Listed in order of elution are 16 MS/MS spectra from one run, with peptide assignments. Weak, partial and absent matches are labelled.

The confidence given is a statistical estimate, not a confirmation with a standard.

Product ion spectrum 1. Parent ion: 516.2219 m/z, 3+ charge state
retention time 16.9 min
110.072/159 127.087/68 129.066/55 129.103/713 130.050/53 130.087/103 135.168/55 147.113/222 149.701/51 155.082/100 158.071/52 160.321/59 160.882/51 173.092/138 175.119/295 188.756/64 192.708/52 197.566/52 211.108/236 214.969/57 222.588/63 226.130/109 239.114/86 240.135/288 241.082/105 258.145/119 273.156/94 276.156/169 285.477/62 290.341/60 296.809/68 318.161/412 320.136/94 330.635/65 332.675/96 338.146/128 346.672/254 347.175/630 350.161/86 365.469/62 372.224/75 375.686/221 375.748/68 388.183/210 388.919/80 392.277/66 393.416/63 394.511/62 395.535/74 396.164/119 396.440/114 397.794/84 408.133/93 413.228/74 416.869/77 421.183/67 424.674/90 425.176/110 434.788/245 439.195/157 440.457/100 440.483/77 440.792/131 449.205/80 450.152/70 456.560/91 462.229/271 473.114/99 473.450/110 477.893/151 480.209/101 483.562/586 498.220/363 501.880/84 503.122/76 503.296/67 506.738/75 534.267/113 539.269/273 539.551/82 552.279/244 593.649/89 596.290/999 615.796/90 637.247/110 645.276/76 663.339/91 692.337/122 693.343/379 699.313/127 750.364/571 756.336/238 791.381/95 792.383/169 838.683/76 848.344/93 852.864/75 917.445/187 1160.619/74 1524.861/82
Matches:
* AEHTLM[+15.9949]GPGGS[+79.9663]THR (probable, 95%)
Mass error: +2.8 ppm
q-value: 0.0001
Residues the ladder does not order: A1-H3, P8-G9, G10-S11, T12-H13
Explained peaks: 175.119 y1; 413.228 y3; 637.247 y5; 396.164 y7++; 848.344 y8; 424.674 y8++; 338.146 b3; 439.195 b4; 552.279 b5; 699.313 b6; 350.161 b6++; 756.336 b7; 539.269 y5-H3PO4; 596.290 y6-H3PO4; 693.343 y7-H3PO4; 347.175 y7-H3PO4++; 750.364 y8-H3PO4; 375.686 y8-H3PO4++; 449.205 y9-H3PO4++; 320.136 b3-H2O; 421.183 b4-H2O; 534.267 b5-H2O; 692.337 b7-CH4SO; 173.092 a2; 483.562 prec-H3PO4+++; 127.087 internal-GP-CO; 155.082 internal-GP; 239.114 internal-HT; 110.072 imm(H)

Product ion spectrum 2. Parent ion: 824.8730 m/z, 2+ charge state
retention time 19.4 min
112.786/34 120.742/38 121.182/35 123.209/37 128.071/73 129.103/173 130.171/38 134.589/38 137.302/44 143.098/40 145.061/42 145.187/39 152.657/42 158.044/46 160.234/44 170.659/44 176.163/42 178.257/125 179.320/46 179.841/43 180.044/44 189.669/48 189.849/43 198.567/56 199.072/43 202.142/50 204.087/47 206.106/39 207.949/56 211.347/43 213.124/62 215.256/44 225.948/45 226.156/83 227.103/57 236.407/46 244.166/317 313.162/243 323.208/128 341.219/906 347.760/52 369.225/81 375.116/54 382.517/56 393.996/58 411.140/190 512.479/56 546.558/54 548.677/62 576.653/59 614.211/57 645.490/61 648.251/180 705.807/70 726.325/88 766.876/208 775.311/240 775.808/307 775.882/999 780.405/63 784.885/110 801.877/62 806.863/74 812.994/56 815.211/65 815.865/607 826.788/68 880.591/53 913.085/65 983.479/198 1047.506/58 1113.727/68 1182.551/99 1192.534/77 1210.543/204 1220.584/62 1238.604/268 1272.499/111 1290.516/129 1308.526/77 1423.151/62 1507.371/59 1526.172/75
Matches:
* SRS[+79.9663]PGTPAGEGSGSPPK (favoured, 75%)
* S[+79.9663]RSPGTPAGEGSGSPPK (outside chance, 15%)
The peaks do not settle the modification site.
Explained peaks, assuming the first: 244.166 y2; 341.219 y3; 983.479 y11; 1238.604 y14; 411.140 b3; 1308.526 b14; 129.103 y1-H2O; 226.156 y2-H2O; 323.208 y3-H2O; 1220.584 y14-H2O; 313.162 b3-H3PO4; 648.251 b6-H2O; 1210.543 b14-H3PO4; 1290.516 b14-H2O; 775.882 prec-H3PO4++; 815.865 prec-H2O++; 145.061 internal-GS

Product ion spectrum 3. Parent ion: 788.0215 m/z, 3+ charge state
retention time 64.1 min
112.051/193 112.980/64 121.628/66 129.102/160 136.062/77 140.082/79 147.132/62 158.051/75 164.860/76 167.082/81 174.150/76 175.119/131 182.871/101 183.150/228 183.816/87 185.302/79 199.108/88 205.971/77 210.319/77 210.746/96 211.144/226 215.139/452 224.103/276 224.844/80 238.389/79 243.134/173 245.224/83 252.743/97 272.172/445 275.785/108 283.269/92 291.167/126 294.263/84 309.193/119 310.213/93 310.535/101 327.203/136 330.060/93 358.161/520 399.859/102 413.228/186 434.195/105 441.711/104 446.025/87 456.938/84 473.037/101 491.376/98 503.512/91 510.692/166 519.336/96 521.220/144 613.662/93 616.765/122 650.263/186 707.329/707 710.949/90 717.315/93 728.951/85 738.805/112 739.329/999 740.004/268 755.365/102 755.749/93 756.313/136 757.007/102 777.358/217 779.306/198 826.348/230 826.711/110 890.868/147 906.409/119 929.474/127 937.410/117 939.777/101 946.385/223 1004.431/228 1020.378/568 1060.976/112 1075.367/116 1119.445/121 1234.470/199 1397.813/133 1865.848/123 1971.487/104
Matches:
* GSPIVQEPEEAS[+79.9663]EPKEESSPR (favoured, 75%)
* GSPIVQEPEEASEPKEESS[+79.9663]PR (outside chance, 10%)
* other (outside chance, 15%)
The peaks do not settle the modification site.
Explained peaks, assuming the first: 175.119 y1; 272.172 y2; 929.474 y8; 826.348 y14++; 890.868 y15++; 1004.431 y17++; 1060.976 y18++; 740.004 y19+++; 777.358 y14-H3PO4++; 946.385 y16-NH3++; 224.103 b3-H2O; 755.365 prec-H3PO4+++

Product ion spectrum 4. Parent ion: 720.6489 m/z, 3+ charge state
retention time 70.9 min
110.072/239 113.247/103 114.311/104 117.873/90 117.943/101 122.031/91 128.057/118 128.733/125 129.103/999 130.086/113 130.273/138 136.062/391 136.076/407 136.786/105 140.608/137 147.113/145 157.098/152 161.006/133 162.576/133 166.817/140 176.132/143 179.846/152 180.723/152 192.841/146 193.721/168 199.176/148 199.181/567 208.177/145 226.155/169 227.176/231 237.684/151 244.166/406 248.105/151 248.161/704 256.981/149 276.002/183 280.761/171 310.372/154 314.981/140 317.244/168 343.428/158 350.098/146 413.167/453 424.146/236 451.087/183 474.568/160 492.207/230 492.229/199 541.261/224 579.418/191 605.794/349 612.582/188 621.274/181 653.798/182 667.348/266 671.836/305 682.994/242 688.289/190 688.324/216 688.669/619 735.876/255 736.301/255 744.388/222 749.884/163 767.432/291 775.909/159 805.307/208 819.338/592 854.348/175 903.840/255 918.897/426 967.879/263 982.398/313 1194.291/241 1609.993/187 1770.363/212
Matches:
* LLKPGEEPSEYT[+79.9663]DEEDTK (probable, 90%)
* LLKPGEEPS[+79.9663]EYTDEEDTK (outside chance, 5%)
The peaks do not settle the modification site.
Mass error: +2.5 ppm
Residues the ladder does not order: K3-E7, P8-T12, E15-D16
Explained peaks, assuming the first: 147.113 y1; 248.161 y2; 492.229 y4; 621.274 y5; 736.301 y6; 227.176 b2; 767.432 b7; 129.103 y1-H2O; 130.086 y1-NH3; 819.338 y7-H3PO4; 982.398 y8-H3PO4; 854.348 y15-H3PO4++; 199.181 a2; 413.167 internal-PGEE; 136.076 imm(Y)

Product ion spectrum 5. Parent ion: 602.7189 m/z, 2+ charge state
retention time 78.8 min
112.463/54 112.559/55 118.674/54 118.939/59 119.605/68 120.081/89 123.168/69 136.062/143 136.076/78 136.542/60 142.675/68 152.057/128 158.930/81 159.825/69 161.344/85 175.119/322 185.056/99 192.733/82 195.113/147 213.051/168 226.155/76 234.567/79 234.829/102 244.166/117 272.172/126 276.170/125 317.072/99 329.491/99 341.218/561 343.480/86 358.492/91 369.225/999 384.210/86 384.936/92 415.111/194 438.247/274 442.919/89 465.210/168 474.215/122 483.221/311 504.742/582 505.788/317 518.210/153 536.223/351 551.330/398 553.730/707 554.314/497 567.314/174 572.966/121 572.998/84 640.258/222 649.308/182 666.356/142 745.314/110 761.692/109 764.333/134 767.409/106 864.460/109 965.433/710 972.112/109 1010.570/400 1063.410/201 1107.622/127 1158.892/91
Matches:
* AS[+79.9663]DSDLS[+79.9663]PPR (favoured, 80%)
* ASDS[+79.9663]DLS[+79.9663]PPR (outside chance, 20%)
The peaks do not settle the modification site.
Explained peaks, assuming the first: 175.119 y1; 272.172 y2; 369.225 y3; 536.223 y4; 649.308 y5; 764.333 y6; 438.247 y4-H3PO4; 518.210 y4-H2O; 551.330 y5-H3PO4; 276.170 y5-H3PO4++; 666.356 y6-H3PO4; 553.730 prec-H3PO4++

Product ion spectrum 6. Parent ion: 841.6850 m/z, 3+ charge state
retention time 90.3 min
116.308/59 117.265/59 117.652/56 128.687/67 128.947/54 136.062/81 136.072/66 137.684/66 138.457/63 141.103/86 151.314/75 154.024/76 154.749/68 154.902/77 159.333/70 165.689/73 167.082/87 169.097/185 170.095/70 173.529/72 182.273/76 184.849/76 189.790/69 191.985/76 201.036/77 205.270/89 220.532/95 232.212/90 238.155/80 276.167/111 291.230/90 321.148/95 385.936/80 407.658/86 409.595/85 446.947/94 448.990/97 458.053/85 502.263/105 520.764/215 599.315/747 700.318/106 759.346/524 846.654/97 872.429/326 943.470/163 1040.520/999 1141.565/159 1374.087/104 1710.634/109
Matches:
* SS[+79.9663]PVNNHSS[+79.9663]PSQTPALC[+57.0215]PPETR (uncertain, 40%)
* SSPVNNHS[+79.9663]S[+79.9663]PSQTPALC[+57.0215]PPETR (outside chance, 10%)
* S[+79.9663]SPVNNHSS[+79.9663]PSQTPALC[+57.0215]PPETR (outside chance, 10%)
* SS[+79.9663]PVNNHS[+79.9663]SPSQTPALC[+57.0215]PPETR (outside chance, 10%)
* other (outside chance, 30%)
The peaks do not settle the modification site.
Explained peaks, assuming the first: 276.167 y2; 502.263 y4; 599.315 y5; 759.346 y6; 872.429 y7; 943.470 y8; 1040.520 y9; 520.764 y9++; 1141.565 y10; 141.103 internal-PA-CO; 169.097 internal-PA

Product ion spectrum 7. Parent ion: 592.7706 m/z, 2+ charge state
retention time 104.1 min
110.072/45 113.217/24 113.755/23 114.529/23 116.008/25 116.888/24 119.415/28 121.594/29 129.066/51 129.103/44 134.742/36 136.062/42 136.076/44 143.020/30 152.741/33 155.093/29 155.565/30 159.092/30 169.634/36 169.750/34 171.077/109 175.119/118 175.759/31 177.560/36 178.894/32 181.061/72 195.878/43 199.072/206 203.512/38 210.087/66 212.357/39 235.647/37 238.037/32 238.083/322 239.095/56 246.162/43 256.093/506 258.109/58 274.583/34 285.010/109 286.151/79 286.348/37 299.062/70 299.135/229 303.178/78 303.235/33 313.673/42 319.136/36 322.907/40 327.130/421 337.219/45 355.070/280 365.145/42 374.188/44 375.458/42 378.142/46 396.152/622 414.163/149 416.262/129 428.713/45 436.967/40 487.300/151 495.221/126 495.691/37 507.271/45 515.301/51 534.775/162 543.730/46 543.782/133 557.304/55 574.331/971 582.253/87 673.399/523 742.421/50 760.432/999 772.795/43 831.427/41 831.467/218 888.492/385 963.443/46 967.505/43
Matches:
* [+42.0106]-SS[+79.9663]GASVSALQR (favoured, 65%)
* [+42.0106]-S[+79.9663]SGASVSALQR (outside chance, 35%)
The peaks do not settle the modification site.
Explained peaks, assuming the first: 175.119 y1; 303.178 y2; 416.262 y3; 487.300 y4; 574.331 y5; 673.399 y6; 760.432 y7; 831.467 y8; 888.492 y9; 286.151 y2-NH3; 557.304 y5-NH3; 742.421 y7-H2O; 199.072 b2-H3PO4; 256.093 b3-H3PO4; 327.130 b4-H3PO4; 414.163 b5-H3PO4; 543.782 prec-H3PO4++; 129.066 internal-GA

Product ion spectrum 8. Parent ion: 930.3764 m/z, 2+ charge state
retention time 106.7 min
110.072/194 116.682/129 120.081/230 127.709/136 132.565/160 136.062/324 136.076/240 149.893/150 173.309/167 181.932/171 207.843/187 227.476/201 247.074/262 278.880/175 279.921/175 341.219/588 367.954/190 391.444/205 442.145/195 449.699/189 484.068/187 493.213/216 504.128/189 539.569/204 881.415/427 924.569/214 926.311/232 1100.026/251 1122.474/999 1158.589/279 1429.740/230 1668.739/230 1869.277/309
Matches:
* MDAGDTFPATEESS[+79.9663]PPK (uncertain, 50%)
* MDAGDTFPATEES[+79.9663]SPPK (outside chance, 5%)
* other (uncertain, 45%)
The peaks do not settle the modification site.
Explained peaks, assuming the first: 341.219 y3; 1122.474 y10; 247.074 b2; 120.081 imm(F)

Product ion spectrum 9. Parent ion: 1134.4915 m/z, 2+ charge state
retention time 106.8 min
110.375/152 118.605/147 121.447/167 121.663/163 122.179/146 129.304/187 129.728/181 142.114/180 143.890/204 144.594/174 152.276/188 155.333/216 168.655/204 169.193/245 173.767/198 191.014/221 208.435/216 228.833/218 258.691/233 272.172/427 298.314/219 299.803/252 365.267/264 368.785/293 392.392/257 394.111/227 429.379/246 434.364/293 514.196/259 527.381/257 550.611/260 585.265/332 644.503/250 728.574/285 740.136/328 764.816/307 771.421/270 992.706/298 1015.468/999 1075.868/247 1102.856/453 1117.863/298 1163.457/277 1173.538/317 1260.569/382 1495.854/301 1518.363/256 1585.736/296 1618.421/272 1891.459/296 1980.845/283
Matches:
* S[+79.9663]LSNSNPDISGTPTSPDDEVR (uncertain, 40%)
* SLSNS[+79.9663]NPDISGTPTSPDDEVR (outside chance, 15%)
* SLS[+79.9663]NSNPDISGTPTSPDDEVR (outside chance, 5%)
* other (uncertain, 40%)
The peaks do not settle the modification site.
Explained peaks, assuming the first: 1015.468 y9; 1173.538 y11; 1260.569 y12; 1585.736 y15; 585.265 b6-H3PO4

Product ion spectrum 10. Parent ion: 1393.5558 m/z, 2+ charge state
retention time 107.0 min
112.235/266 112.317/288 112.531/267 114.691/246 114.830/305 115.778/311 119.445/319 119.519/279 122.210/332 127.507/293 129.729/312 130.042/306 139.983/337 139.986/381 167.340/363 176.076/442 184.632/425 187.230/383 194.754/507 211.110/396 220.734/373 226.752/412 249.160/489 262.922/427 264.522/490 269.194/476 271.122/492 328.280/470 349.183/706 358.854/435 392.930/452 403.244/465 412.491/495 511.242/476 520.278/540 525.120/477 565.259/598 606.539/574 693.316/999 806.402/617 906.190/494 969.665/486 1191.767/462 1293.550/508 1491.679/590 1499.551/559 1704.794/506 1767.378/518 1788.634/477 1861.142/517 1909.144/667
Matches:
* YLEAANS[+79.9663]EEEYNEENDIQSESSR (uncertain, 45%)
* YLEAANSEEEY[+79.9663]NEENDIQSESSR (outside chance, 15%)
* other (uncertain, 40%)
The peaks do not settle the modification site.
Explained peaks, assuming the first: 349.183 y3; 565.259 y5; 693.316 y6; 806.402 y7; 1293.550 y11; 249.160 a2

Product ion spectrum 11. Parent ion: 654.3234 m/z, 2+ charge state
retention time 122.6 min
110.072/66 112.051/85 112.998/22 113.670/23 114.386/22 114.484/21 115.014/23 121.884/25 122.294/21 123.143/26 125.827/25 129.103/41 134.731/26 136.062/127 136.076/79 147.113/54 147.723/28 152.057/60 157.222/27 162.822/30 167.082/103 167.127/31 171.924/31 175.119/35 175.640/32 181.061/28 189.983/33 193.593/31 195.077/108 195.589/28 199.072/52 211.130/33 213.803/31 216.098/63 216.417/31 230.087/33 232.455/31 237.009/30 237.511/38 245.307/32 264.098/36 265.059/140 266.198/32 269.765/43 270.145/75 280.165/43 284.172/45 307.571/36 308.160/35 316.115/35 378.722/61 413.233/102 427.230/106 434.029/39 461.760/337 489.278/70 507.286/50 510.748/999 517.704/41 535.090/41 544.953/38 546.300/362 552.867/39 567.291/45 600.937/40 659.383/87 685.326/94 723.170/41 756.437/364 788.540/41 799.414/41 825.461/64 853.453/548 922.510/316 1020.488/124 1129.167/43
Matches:
* SSIPS[+79.9663]PIGGSLGR (secure, 99%)
Mass error: +3.1 ppm
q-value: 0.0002
Residues the ladder does not order: P4-S5, G9-G12
Explained peaks: 175.119 y1; 489.278 y5; 546.300 y6; 659.383 y7; 756.437 y8; 378.722 y8++; 1020.488 y10; 510.748 y10++; 567.291 y11++; 825.461 y9-H3PO4; 413.233 y9-H3PO4++; 922.510 y10-H3PO4; 461.760 y10-H3PO4++; 270.145 b3-H2O; 265.059 internal-PS[+79.9663]

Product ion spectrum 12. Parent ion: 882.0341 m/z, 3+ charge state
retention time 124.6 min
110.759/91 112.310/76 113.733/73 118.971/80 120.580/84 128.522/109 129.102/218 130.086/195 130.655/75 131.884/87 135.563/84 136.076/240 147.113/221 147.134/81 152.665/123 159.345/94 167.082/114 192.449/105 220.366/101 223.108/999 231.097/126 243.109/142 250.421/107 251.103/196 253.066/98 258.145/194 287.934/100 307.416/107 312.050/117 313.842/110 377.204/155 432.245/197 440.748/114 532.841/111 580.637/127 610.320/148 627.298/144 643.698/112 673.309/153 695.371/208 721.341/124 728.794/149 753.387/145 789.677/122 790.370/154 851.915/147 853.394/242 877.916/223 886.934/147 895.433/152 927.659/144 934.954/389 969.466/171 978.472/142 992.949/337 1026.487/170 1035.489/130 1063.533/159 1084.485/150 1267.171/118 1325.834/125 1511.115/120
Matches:
* SYQNS[+79.9663]PSS[+79.9663]EDGIRPLPEYSTEK (probable, 90%)
* SYQNS[+79.9663]PS[+79.9663]SEDGIRPLPEYSTEK (outside chance, 10%)
The peaks do not settle the modification site.
Mass error: +1.0 ppm
Residues the ladder does not order: S1-Y2, Q3-S5, P6-D10, G11-I12, P14-L15, P16-E17, Y18-S19, T20-E21
Explained peaks, assuming the first: 147.113 y1; 377.204 y3; 627.298 y5; 853.394 y7; 1063.533 y9; 610.320 y10++; 695.371 y12++; 992.949 y17++; 251.103 b2; 129.102 y1-H2O; 130.086 y1-NH3; 258.145 y2-H2O; 851.915 y15-H3PO4++; 895.433 y16-H3PO4++; 1084.485 y19-H3PO4++; 223.108 a2; 136.076 imm(Y)

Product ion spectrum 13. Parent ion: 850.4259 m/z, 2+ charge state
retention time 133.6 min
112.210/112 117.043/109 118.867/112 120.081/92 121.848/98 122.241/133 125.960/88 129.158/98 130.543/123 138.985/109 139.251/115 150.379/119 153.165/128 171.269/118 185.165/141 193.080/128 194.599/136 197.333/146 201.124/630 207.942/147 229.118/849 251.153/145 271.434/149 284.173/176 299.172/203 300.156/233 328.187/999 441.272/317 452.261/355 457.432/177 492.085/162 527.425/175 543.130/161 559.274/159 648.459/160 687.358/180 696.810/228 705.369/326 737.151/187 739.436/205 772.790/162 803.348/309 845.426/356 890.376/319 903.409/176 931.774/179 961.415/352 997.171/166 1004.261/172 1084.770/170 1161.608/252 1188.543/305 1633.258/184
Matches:
* DLVLANLASPSS[+79.9663]PAHK (probable, 90%)
* DLVLANLASPS[+79.9663]SPAHK (outside chance, 5%)
The peaks do not settle the modification site.
Mass error: +1.8 ppm
Residues the ladder does not order: D1-L2, N6-L7, P10-S12, P13-A14, H15-K16
Explained peaks, assuming the first: 284.173 y2; 452.261 y4; 803.348 y7; 890.376 y8; 961.415 y9; 1188.543 y11; 229.118 b2; 328.187 b3; 441.272 b4; 739.436 b7; 705.369 y7-H3PO4; 1161.608 y12-H3PO4; 201.124 a2; 299.172 internal-LAN

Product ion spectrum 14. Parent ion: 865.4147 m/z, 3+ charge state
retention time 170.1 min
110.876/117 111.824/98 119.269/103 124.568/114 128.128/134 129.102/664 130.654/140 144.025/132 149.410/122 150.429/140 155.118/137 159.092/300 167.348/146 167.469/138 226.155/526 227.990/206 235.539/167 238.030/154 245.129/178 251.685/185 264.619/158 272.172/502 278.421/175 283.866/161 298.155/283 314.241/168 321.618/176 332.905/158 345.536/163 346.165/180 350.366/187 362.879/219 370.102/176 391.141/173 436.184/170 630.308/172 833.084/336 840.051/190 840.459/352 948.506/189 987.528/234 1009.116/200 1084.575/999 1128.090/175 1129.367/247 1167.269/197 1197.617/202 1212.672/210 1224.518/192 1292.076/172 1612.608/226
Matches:
* KPS[+79.9663]PAES[+79.9663]PELWKPFPAIASEPR (probable, 90%)
Mass error: +7.8 ppm
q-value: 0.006
Residues the ladder does not order: K1-P2, S3-W11, P15-E20, P21-R22
Explained peaks: 272.172 y2; 840.459 y8; 987.528 y9; 1084.575 y10; 1212.672 y11; 226.155 b2; 159.092 imm(W)

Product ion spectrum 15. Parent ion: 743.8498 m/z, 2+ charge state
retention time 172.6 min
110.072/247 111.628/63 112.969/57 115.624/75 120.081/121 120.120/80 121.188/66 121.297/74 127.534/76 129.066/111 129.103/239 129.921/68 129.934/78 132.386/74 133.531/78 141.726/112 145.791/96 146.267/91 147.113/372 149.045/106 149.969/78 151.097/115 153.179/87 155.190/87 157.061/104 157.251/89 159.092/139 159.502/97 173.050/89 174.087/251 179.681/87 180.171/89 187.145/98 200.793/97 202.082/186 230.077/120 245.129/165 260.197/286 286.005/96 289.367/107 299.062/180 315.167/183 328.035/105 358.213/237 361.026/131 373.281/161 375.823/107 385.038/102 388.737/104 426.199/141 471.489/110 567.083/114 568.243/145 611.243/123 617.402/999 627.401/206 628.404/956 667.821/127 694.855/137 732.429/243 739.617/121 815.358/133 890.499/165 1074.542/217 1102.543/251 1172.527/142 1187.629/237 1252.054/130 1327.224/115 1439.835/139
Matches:
* NSLS[+79.9663]DSADPFLIK (probable, 95%)
Mass error: +6.6 ppm
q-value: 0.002
Residues the ladder does not order: N1-S2, S4-D5, S6-A7, P9-F10
Explained peaks: 147.113 y1; 260.197 y2; 373.281 y3; 617.402 y5; 732.429 y6; 890.499 y8; 1172.527 y10; 202.082 b2; 315.167 b3; 129.103 y1-H2O; 1074.542 y10-H3PO4; 1187.629 y11-H3PO4; 174.087 a2; 694.855 prec-H3PO4++; 358.213 internal-PFL; 120.081 imm(F)

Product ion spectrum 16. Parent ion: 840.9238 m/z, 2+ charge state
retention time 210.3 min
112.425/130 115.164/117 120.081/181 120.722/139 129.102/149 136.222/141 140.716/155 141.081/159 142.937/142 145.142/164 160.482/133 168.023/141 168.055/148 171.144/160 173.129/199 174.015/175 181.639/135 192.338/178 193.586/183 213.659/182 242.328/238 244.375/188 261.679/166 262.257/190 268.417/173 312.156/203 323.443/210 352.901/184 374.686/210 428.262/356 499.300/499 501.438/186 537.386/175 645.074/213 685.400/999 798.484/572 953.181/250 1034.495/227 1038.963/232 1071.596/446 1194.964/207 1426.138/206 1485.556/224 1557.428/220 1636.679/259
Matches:
* S[+79.9663]LSELC[+57.0215]LISVAPGVR (uncertain, 60%)
* SLS[+79.9663]ELC[+57.0215]LISVAPGVR (outside chance, 25%)
The peaks do not settle the modification site.
Explained peaks, assuming the first: 428.262 y4; 499.300 y5; 685.400 y7; 798.484 y8; 1071.596 y10

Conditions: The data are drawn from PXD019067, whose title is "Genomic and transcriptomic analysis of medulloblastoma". Sample organism: Mus musculus. The study asks how loss of the nuclear-envelope phosphatase CTDNEP1 drives MYC-amplified medulloblastoma. Label-free phosphoproteomics compared primary cerebellar neural progenitor cells from Ctdnep1 conditional knockout mice with control mice to find candidate CTDNEP1 substrates. Recorded for this sample: material: cerebellar neural progenitor cells (primary culture); extract: phosphopeptides. Enzyme: trypsin. Which instrument? LTQ Orbitrap Elite.